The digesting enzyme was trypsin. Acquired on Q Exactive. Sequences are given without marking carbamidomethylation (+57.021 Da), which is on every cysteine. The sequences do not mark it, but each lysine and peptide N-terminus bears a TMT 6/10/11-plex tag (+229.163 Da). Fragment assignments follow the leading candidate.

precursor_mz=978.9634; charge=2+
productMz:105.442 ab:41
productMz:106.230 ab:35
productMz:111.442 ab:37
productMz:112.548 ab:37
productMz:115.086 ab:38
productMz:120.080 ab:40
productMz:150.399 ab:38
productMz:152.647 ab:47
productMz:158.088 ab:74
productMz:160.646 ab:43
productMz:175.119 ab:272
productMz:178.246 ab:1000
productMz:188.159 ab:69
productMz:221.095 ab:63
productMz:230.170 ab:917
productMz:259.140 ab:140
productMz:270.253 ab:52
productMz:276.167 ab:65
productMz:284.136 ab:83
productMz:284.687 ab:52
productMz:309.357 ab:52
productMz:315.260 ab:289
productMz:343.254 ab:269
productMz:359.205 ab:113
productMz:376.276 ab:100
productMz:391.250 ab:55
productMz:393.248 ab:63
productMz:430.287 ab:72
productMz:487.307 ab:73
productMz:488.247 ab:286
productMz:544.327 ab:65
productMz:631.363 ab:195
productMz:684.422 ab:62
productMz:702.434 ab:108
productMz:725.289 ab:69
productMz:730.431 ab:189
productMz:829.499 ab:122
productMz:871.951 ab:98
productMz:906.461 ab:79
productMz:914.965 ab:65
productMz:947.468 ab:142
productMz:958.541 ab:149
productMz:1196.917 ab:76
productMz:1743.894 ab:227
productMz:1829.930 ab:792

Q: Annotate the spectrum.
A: {"175.119": "y1", "230.170": "cleaved tag", "259.140": "y2-NH3", "276.167": "y2", "315.260": "a1", "343.254": "b1", "359.205": "y3-CH4SO", "430.287": "b2", "487.307": "b3", "488.247": "y4-CH4SO", "544.327": "b4", "631.363": "b5", "702.434": "a6", "730.431": "b6", "829.499": "b7", "958.541": "b8"}

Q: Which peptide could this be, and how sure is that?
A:
#1 ISGGSVVEM(ox)QGDEM(ox)TR (confidence 0.99)

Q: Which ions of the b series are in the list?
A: b1, b2, b3, b4, b5, b6, b7 and b8.

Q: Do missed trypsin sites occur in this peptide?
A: There are none.

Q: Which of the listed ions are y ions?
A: y1 and y2.

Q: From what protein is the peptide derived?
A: Isocitrate dehydrogenase [NADP] cytoplasmic (IDH1, O75874), residues 5 to 20.